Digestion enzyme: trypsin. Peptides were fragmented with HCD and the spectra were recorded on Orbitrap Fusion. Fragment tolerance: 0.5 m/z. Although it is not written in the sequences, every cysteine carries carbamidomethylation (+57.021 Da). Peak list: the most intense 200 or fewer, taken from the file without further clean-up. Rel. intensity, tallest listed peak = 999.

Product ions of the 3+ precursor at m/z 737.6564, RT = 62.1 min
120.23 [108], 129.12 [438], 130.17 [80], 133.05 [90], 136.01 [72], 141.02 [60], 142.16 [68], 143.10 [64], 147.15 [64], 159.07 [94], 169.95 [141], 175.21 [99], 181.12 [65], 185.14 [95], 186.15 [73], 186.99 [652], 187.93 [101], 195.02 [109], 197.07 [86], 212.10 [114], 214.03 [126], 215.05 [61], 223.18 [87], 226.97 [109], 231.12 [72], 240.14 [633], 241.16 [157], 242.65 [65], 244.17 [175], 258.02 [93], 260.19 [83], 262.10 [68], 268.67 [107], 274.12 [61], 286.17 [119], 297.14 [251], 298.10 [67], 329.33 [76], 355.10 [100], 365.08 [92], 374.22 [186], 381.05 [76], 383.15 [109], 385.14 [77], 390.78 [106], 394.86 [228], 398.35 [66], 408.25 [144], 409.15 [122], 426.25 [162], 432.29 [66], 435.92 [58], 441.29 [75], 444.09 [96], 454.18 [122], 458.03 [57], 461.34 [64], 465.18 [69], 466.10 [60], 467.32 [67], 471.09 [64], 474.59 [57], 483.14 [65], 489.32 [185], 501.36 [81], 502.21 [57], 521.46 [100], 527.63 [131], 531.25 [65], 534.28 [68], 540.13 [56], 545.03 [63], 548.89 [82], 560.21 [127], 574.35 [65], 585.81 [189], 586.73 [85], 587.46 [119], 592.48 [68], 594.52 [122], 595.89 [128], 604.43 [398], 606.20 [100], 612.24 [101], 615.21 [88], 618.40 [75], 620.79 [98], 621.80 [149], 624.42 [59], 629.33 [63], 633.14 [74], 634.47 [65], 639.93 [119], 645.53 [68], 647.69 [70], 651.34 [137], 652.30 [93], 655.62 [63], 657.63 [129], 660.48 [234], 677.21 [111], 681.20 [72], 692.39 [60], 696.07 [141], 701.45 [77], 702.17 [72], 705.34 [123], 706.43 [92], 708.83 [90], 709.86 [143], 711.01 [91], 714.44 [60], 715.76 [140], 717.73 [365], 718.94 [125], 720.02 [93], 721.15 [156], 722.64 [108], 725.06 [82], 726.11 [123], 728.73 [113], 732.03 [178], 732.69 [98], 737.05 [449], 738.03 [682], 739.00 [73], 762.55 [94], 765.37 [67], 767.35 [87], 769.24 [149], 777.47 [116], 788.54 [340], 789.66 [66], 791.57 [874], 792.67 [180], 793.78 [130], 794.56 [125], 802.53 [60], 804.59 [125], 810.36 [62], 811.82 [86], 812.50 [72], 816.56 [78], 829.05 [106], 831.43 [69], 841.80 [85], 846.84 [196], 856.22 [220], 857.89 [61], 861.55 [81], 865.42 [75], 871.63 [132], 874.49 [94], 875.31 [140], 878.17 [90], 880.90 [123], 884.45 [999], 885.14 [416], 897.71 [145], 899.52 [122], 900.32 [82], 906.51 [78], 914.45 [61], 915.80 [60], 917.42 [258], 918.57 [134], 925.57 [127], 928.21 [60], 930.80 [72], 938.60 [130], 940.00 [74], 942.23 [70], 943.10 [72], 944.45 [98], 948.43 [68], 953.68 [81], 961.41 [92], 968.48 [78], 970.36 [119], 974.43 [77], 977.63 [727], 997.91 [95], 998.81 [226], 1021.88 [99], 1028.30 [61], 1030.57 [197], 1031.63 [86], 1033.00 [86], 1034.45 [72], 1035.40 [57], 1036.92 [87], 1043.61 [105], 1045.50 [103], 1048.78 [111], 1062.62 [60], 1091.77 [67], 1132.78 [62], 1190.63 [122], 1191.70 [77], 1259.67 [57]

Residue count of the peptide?
It contains 19 residues.

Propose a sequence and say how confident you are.
  EQGEGEFDECLEALDDAKR	confident, 99%

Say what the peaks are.
884.45 (y15^2+); 791.57 (y13^2+); 977.63 (y17^2+); 240.14 (b2-18); 604.43 (y5); 717.73 (y12^2+ or y6); 788.54 (y7); 917.42 (y8); 297.14 (b3-18); 660.48 (y11^2+); 856.22 (y14^2+); 1030.57 (y9); 374.22 (y3); 489.32 (y4); 426.25 (b4-18); 918.57 (y8 13C); 595.89 (y10^2+); 804.59 (b14^2+); 1190.63 (y10); 777.47 (b7); 120.23 (immonium F); 612.24 (b6-18); 175.21 (y1); 444.09 (b4); 258.02 (b2); 1031.63 (y9 13C); 501.36 (b5); 1191.70 (y10 13C); 789.66 (y7 13C)

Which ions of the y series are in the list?
y1, y3, y4, y5, y7, y8, y9, y10, y11, y13, y14, y15 and y17.

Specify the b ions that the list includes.
b2, b4, b5, b7 and b14.

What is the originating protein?
Histidine kinase (Q8GEK3), residues 70 to 88; it is shared, with other genes numbering 3.

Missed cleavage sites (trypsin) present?
The enzyme failed to cut after K18, giving a count of 1.